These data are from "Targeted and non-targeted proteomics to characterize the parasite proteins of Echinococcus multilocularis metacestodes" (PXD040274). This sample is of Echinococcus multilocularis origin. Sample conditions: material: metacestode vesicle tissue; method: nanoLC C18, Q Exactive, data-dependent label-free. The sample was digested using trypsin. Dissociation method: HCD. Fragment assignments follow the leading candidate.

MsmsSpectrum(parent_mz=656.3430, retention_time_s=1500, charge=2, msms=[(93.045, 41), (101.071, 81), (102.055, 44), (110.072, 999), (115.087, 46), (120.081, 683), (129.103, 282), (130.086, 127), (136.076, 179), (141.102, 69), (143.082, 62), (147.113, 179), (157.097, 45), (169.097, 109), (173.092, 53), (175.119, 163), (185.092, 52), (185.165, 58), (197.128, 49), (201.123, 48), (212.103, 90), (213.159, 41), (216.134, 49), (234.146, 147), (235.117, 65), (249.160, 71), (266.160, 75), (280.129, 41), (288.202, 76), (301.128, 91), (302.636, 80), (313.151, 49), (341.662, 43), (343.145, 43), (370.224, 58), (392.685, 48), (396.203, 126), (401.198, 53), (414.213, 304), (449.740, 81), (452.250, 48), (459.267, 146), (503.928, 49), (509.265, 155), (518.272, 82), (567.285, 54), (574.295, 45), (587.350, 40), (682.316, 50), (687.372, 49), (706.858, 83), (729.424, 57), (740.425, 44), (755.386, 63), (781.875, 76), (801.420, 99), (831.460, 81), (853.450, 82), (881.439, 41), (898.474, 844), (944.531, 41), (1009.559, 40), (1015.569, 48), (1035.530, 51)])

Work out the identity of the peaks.
175.119 y_1 | 459.267 y_4 | 574.295 y_5 | 687.372 y_6 | 801.420 y_7 | 898.474 y_8 | 449.740 y_8^2 | 1035.530 y_9 | 518.272 y_9^2 | 414.213 b_3 | 881.439 y_8-17 | 509.265 y_9-18^2 | 396.203 b_3-18 | 249.160 a_2 | 212.103 int(PN) | 235.117 int(HP) | 301.128 int(YH) | 110.072 Imm-H | 136.076 Imm-Y

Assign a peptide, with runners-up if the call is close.
IYHPNIDNLGR, probability 99%

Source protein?
Ubiquitin conjugating enzyme E2 N (EmuJ_000334400, A0A068Y0I2), residues 76 to 86.

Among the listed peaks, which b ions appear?
b3.